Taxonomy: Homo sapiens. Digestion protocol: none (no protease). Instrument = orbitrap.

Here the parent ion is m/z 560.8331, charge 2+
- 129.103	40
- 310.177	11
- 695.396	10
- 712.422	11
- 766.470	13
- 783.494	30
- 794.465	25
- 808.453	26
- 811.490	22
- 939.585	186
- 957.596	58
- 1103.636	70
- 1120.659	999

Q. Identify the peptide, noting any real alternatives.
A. RRIASQVKY
ID confidence: very strong, 99%

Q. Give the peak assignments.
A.
1120.659 → precursor
939.585 → b8
783.494 → a7
808.453 → y7
794.465 → b7-NH3
811.490 → b7
310.177 → y2
712.422 → b6
695.396 → b6-NH3